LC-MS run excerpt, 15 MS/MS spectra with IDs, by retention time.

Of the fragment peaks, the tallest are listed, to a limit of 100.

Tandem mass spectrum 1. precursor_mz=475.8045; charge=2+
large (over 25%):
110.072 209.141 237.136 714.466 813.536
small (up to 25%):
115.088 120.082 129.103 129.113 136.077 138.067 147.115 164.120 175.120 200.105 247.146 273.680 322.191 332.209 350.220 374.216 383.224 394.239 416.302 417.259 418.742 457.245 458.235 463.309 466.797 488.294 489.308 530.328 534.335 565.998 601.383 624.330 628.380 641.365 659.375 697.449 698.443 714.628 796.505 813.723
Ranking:
  HVLLAGGKR (confidence 90%)
Modifications: none | Precursor error: +12.9 ppm | From protein: Octaprenyl-diphosphate synthase (C3Y92_04065, A0A4P6HYN6) | Order not fixed by the main ion series: G6-K8
Ions assigned: immonium H (110.072), immonium R (129.113), y1 (175.120), a2 (209.141), b2 (237.136), b3-H2O (332.209), b3 (350.220), y4 (417.259), b4 (463.309), parent-H2O++ (466.797), y5 (488.294), y6 (601.383), y7 (714.466), y8-NH3 (796.505), y8 (813.536)

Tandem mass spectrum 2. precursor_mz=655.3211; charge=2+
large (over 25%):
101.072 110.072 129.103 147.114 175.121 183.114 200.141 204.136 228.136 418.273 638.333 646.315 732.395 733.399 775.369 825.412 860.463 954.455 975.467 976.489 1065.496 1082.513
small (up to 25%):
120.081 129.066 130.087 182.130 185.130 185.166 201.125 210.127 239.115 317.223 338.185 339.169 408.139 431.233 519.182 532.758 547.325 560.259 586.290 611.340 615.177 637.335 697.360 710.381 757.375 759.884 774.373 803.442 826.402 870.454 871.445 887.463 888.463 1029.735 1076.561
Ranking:
  QVQEDYETIGK (confidence 99%)
Modifications: none | Precursor error: +6.0 ppm | From protein: Glycolate oxidase (SAMN02745218_00504, A0A1M4ULP1) | Order not fixed by the main ion series: Q1-V2
Ions assigned: a1 (101.072), y1-H2O (129.103), y1-NH3 (130.087), y1 (147.114), a2 (200.141), y2 (204.136), b2-H2O (210.127), b2 (228.136), y3 (317.223), b3-H2O (338.185), b3-NH3 (339.169), y4 (418.273), y9-H2O++ (532.758), y5 (547.325), parent-H2O++ (646.315), y6 (710.381), y7 (825.412), y8 (954.455), y9-NH3 (1065.496), y9 (1082.513)

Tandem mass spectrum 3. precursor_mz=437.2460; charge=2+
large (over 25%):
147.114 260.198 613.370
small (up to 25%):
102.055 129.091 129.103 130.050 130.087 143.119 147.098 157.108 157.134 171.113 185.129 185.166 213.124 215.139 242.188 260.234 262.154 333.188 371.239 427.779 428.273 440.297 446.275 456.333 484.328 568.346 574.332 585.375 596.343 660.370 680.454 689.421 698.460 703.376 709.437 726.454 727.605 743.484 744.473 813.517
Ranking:
  GLEQLASR (confidence 90%)
Modifications: none | Precursor error: +6.7 ppm | From protein: RimK family alpha-L-glutamate ligase (C3Y92_10880, A0A4P6HR09) | Order not fixed by the main ion series: G1-L2, S7-R8
Ions assigned: immonium E (102.055), a2 (143.119), y1-H2O (157.108), b2 (171.113), y2 (262.154), y3 (333.188), y4 (446.275), y5 (574.332), y6 (703.376)
Likely also present: RLTLEIK, charge 2, m/z 436.78; its peaks: y1 (147.114), y2 (260.198), b3 (371.239), b4 (484.328), b5 (613.370), b6 (726.454)

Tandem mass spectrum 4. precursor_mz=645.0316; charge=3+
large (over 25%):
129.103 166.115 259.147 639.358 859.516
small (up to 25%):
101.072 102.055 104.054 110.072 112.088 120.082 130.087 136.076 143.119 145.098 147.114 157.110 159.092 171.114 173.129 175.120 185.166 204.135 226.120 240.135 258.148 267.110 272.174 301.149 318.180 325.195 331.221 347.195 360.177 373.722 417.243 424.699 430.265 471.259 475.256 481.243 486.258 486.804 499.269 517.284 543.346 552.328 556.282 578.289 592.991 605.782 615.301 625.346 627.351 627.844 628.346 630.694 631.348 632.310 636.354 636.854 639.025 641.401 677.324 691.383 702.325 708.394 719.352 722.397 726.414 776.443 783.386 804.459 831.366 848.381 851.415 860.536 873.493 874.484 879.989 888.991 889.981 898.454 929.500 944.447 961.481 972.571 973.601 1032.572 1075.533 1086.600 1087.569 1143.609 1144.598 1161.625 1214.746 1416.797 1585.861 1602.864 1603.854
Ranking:
  RPQAVPPLILESDADRR (confidence 99%)
Modifications: none | Precursor error: +9.7 ppm | From protein: Acyl-CoA thioesterase (C3Y92_01805, A0A4V0YQE7) | Order not fixed by the main ion series: P2-Q3, A4-V5, A14-D15
Ions assigned: immonium Q (101.072), immonium E (102.055), immonium R-NH3 (112.088), internal AV-CO (143.119), y1-H2O (157.110), y2++ (166.115), internal AV (171.114), y1 (175.120), internal PQ (226.120), y4++ (259.147), b6++ (325.195), y2 (331.221), y6++ (360.177), b7++ (373.722), y7++ (424.699), b8++ (430.265), y8++ (481.243), b9++ (486.804), y4-H2O (499.269), y4 (517.284), b10++ (543.346), b5 (552.328), y16+++ (592.991), y5 (632.310), parent-H2O+++ (639.025), parent-NH3+++ (639.358), y12++ (691.383), y6-NH3 (702.325), y6 (719.352), y14++ (776.443), y7-NH3 (831.366), y7 (848.381), b8 (859.516), b16++ (879.989), y16++ (888.991), y8-NH3 (944.447), y8 (961.481), b11 (1214.746), b13 (1416.797), b15-NH3 (1585.861), b15 (1602.864)
Likely also present: ERVEVIFVNGK, charge 2, m/z 645.37; its peaks: y1 (147.114), y2 (204.135), y3 (318.180), b6 (726.414), b7 (873.493), b9 (1086.600)

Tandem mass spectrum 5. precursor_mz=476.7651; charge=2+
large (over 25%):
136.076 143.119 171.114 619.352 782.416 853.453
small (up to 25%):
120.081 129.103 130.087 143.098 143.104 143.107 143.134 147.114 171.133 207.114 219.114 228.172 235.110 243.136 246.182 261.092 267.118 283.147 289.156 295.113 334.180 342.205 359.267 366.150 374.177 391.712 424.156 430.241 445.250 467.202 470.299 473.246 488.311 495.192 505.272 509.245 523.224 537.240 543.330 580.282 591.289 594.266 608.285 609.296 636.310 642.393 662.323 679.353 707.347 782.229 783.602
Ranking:
  VAYMELVK (confidence 99%)
Modifications: none | Precursor error: +6.0 ppm | From protein: Thiol peroxidase (C3Y92_17905, A0A4P6HS53) | Order not fixed by the main ion series: none
Ions assigned: y1-H2O (129.103), y1-NH3 (130.087), immonium Y (136.076), a2 (143.119), y1 (147.114), b2 (171.114), internal AY-CO (207.114), y2-H2O (228.172), internal AY (235.110), internal EL (243.136), y2 (246.182), internal ME (261.092), internal YM-CO (267.118), internal YM (295.113), b3 (334.180), internal ELV (342.205), y3 (359.267), internal AYM (366.150), internal MEL (374.177), y6++ (391.712), internal YME (424.156), y4-H2O (470.299), internal MELV (473.246), y4 (488.311), internal AYME (495.192), internal YMEL (537.240), b5 (594.266), y5 (619.352), a6 (679.353), b6 (707.347), y6 (782.416), y7 (853.453)

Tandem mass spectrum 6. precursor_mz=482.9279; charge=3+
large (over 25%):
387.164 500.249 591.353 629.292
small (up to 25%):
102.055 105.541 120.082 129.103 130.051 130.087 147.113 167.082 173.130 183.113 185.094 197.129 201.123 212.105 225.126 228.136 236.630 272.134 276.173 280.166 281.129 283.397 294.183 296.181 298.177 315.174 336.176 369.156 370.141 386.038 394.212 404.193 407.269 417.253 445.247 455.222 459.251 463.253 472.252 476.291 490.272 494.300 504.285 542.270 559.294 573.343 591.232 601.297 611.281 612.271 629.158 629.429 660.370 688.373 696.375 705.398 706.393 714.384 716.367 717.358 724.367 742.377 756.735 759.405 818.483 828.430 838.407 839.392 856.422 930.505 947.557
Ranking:
  RDDIELNPSLFK (confidence 99%)
Modifications: none | Precursor error: +7.2 ppm | From protein: DNA-directed RNA polymerase subunit alpha (rpoA, A0A4P6HMG9) | Order not fixed by the main ion series: R1-D2
Ions assigned: immonium E (102.055), immonium F (120.082), y1-H2O (129.103), y1-NH3 (130.087), y1 (147.113), internal PS-H2O (167.082), internal SL-CO (173.130), internal SL-H2O (183.113), internal PS (185.094), internal SL (201.123), internal NP (212.105), internal LN (228.136), b2 (272.134), y2-H2O (276.173), internal PSL-H2O (280.166), y2 (294.183), y5++ (296.181), internal PSL (298.177), b3-H2O (369.156), b3-NH3 (370.141), b3 (387.164), y3 (407.269), internal PSLF (445.247), a4 (472.252), y4-H2O (476.291), y4 (494.300), b4 (500.249), y5-H2O (573.343), y5 (591.353), a5 (601.297), b5-H2O (611.281), b5-NH3 (612.271), b5 (629.292), y6-NH3 (688.373), y6 (705.398), a6 (714.384), b6-H2O (724.367), b6 (742.377), y7 (818.483), a7 (828.430), b7-H2O (838.407), b7-NH3 (839.392), b7 (856.422), y8-NH3 (930.505)

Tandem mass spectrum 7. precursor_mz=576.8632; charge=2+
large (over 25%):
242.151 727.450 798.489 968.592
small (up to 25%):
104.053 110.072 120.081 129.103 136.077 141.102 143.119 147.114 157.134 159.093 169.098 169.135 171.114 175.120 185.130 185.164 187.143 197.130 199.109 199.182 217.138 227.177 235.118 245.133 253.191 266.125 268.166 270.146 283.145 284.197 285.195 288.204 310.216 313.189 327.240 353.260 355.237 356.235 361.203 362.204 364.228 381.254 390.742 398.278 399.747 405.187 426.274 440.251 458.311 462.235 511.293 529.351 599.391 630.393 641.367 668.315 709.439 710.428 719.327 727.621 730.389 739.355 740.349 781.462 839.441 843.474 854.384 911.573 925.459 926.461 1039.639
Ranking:
  LAGLAPTAGLLR (confidence 99%)
Modifications: none | Precursor error: +8.0 ppm | From protein: Phosphatase (C3Y92_00730, A0A4V0YQC7) | Order not fixed by the main ion series: G9-L10
Ions assigned: internal AP-CO (141.102), internal GL-CO (143.119), a2 (157.134), internal AP (169.098), internal GL (171.114), y1 (175.120), b2 (185.130), internal PT (199.109), internal LL-CO (199.182), internal LL (227.177), b3 (242.151), internal APT (270.146), internal GLL (284.197), y2 (288.204), internal AGLA (313.189), a4 (327.240), b4 (355.237), y7++ (364.228), y8-H2O++ (390.742), a5 (398.278), y8++ (399.747), b5 (426.274), internal PTAGL (440.251), y4 (458.311), y5 (529.351), y6 (630.393), y7-H2O (709.439), y7-NH3 (710.428), y7 (727.450), y8-NH3 (781.462), y8 (798.489), y9 (911.573), y10 (968.592), y11 (1039.639)

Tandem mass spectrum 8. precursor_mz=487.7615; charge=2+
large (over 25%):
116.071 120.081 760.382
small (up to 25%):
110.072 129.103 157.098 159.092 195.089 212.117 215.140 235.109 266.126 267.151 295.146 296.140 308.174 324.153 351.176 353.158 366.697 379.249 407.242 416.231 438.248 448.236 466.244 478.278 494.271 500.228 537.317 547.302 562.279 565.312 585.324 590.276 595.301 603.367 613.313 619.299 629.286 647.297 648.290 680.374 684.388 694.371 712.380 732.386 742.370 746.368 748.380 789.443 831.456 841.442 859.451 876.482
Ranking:
  FFSAHGLVP (confidence 98%)
Modifications: none | Precursor error: +6.5 ppm | From protein: Glucose-6-phosphate 1-dehydrogenase (zwf, A0A4P6HU13) | Order not fixed by the main ion series: S3-H5
Ions assigned: immonium H (110.072), y1 (116.071), immonium F (120.081), internal HG (195.089), y2 (215.140), internal FS (235.109), internal AHG (266.126), a2 (267.151), b2 (295.146), internal SAH (296.140), internal HGL (308.174), b6++ (324.153), internal SAHG (353.158), internal HGLV (407.242), a5 (562.279), b5 (590.276), a6 (619.299), b6-H2O (629.286), b6 (647.297), y7 (680.374), a7 (732.386), b7-H2O (742.370), b7 (760.382), a8 (831.456), b8-H2O (841.442), b8 (859.451)

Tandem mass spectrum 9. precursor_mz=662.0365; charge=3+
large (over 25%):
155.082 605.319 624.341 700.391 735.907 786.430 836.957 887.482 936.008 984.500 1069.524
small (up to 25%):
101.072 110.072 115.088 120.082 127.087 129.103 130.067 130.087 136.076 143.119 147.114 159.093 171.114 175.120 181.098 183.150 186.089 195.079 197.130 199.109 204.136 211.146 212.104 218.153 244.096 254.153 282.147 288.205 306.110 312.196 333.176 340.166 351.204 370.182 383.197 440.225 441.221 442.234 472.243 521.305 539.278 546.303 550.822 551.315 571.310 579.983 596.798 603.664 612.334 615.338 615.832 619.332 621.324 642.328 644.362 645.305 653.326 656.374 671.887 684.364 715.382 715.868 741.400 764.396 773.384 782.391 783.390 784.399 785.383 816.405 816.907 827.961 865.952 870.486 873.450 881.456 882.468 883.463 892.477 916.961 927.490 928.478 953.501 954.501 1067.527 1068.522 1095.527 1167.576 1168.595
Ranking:
  LPTTTAGLEAAAVLTGEGRR (confidence 99%)
Modifications: none | Precursor error: +6.4 ppm | From protein: Transaldolase (C3Y92_19340, A0A4P6HR27) | Order not fixed by the main ion series: G7-L8, E9-R19
Ions assigned: y1 (175.120), a2 (183.150), b2 (211.146), internal GEG (244.096), b3 (312.196), internal PTTTA (472.243), y12++ (615.338), b7-H2O (624.341), y14++ (700.391), y15++ (735.907), y16++ (786.430), y17++ (836.957), y8-NH3 (870.486), y18++ (887.482), y19-NH3++ (927.490), y19++ (936.008)
Likely also present: GPVDAVYMEALR, charge 2, m/z 660.84; its peaks: b2 (155.082), b3 (254.153), y2 (288.205), y6 (782.391), y7 (881.456), y9 (1067.527)

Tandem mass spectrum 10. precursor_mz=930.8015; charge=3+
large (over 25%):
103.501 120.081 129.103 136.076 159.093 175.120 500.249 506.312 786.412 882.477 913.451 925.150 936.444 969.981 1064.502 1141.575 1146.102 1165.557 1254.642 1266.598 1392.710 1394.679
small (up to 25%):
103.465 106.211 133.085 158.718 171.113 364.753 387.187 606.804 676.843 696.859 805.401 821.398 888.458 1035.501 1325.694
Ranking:
  LDLPHGPTYFLAAQTTQDEQEFLR (confidence 90%)
Modifications: none | Precursor error: +5.9 ppm | From protein: 4-hydroxy-3-methylbut-2-enyl diphosphate reductase (ispH, A0A4P6HMV3) | Order not fixed by the main ion series: L1-F10, D18-L23
Ions assigned: immonium F (120.081), immonium Y (136.076), y1 (175.120), y7 (936.444), y8 (1064.502), b10 (1141.575), y9 (1165.557), b11 (1254.642), y10 (1266.598), b12 (1325.694), y11 (1394.679)

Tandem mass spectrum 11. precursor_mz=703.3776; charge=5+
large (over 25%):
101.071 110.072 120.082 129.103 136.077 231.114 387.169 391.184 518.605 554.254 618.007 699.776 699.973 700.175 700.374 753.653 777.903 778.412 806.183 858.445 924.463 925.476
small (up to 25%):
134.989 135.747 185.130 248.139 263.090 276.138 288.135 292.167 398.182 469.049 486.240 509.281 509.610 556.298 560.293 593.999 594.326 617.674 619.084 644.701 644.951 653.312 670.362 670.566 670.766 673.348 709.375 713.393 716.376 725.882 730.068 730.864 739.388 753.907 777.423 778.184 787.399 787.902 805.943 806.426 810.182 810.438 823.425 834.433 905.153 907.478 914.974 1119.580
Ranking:
  QFQVIDALRHPEHILAALNGEHVGTIVYKDE (confidence 90%)
Modifications: none | Precursor error: +8.6 ppm | From protein: Uridine kinase (C3Y92_01190, A0A4P6HHG7) | Order not fixed by the main ion series: Q1-F2, Q3-I14, N19-V23, G24-I26, D30-E31
Ions assigned: a1 (101.071), immonium H (110.072), immonium F (120.082), immonium Y (136.077), a2 (248.139), y2 (263.090), b2 (276.138), b3-NH3 (387.169), y3 (391.184), b4-NH3 (486.240), y4 (554.254), y5 (653.312), parent-H2O^5 (699.776), parent-NH3^5 (699.973), parent-NH3^5 isotope (700.175), parent-NH3^5 2nd isotope (700.374), b12-NH3++ (709.375), y13++ (730.864), b13-NH3++ (777.903), y14++ (787.399), y14++ isotope (787.902), b14-NH3++ (834.433), y16++ (858.445), y17++ (914.974), y8 (924.463)

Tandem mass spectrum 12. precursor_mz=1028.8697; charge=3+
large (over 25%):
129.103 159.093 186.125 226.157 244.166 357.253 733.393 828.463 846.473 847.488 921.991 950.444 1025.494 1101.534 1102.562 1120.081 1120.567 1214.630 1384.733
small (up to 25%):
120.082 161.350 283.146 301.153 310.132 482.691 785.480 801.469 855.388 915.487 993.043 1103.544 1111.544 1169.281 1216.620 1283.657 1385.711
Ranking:
  GKDFATLIPKDPTNSDGIIGEDWAWLPK (confidence 90%)
Modifications: none | Precursor error: +8.7 ppm | From protein: Periplasmic chaperone PpiD (C3Y92_03140, A0A4P6HMG5) | Order not fixed by the main ion series: G1-K2, F4-A5, T6-L7, P9-T13, N14-I18, G20-E21, D22-W25, P27-K28
Ions assigned: immonium F (120.082), y1-H2O (129.103), immonium W (159.093), b2 (186.125), y2-H2O (226.157), y2 (244.166), b3-H2O (283.146), b3 (301.153), y3 (357.253), b7 (733.393), b8-H2O (828.463), b8 (846.473), y7 (915.487), y9 (1101.534), y20-NH3++ (1111.544), y20++ (1120.081), y10 (1214.630), y23++ (1283.657), b13 (1384.733)

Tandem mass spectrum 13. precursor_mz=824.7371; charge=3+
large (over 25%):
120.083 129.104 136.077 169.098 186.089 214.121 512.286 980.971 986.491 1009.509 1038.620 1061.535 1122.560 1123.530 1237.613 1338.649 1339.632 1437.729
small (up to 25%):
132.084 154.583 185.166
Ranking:
  VNANIGTSMFVTDLSMEMEKVR (confidence 90%)
Modifications: none | Precursor error: +1.5 ppm | From protein: Phosphomethylpyrimidine synthase (C3Y92_06490, A0A4P6HJ78) | Order not fixed by the main ion series: V1-N2, A3-I5, G6-F10, L14-R22
Ions assigned: immonium F (120.083), internal NA (186.089), b2 (214.121), b5 (512.286), y17++ (980.971), y9 (1122.560), y10 (1237.613), y11 (1338.649), y12 (1437.729)

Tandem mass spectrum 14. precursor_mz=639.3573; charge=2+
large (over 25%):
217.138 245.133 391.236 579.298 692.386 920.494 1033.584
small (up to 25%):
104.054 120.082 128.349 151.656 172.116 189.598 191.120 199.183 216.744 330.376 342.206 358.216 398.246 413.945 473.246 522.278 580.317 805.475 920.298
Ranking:
  MLLDLLGMPFK (confidence 99%)
Modifications: none | Precursor error: +6.0 ppm | From protein: Large ribosomal subunit protein uL5 (rplE, A0A4P6HML8) | Order not fixed by the main ion series: M1-L2, P9-K11
Ions assigned: immonium M (104.054), immonium F (120.082), a2 (217.138), b2 (245.133), internal LLD (342.206), b3 (358.216), y3 (391.236), b4 (473.246), y4 (522.278), y5 (579.298), y6 (692.386), y7 (805.475), y8 (920.494), y9 (1033.584)

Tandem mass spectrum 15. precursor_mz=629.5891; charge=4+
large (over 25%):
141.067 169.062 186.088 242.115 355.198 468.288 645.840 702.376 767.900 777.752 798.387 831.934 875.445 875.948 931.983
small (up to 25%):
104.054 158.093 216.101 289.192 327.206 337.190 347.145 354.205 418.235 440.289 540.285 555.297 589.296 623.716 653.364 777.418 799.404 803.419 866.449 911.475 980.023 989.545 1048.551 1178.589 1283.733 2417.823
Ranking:
  ANPGSLILSGAMLLEHIGWHEAAK (confidence 99%)
Modifications: none | Precursor error: +8.7 ppm | From protein: isocitrate dehydrogenase (NADP(+)) (C3Y92_12950, A0A4P6HM41) | Order not fixed by the main ion series: A1-N2, P3-L6, G18-W19, A22-K24
Ions assigned: immonium M (104.054), a2 (158.093), b2-NH3 (169.062), b2 (186.088), internal SGA (216.101), internal PGS (242.115), y3 (289.192), internal PGSL (355.198), y4 (418.235), b6 (540.285), y5 (555.297), y10++ (589.296), y11++ (645.840), b7 (653.364), y12++ (702.376), y13++ (767.900), y22+++ (777.418), y22+++ isotope (777.752), y7 (798.387), y14++ (803.419), y15++ (831.934), y16-H2O++ (866.449), y16++ (875.445), y16++ isotope (875.948), y8 (911.475), y17++ (931.983), y18-NH3++ (980.023), y9 (1048.551)

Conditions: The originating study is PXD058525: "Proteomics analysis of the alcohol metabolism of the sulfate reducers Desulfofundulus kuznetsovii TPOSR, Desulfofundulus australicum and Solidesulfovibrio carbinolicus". Recorded for this sample: material: cells; genotype: wild type; treatment: electron donor: methanol; dose: 20 mM; medium: sulfate basal medium with cobalt and vitamin B12; time: mid-exponential phase. Protease: trypsin. These are HCD spectra acquired on Orbitrap Exploris 480.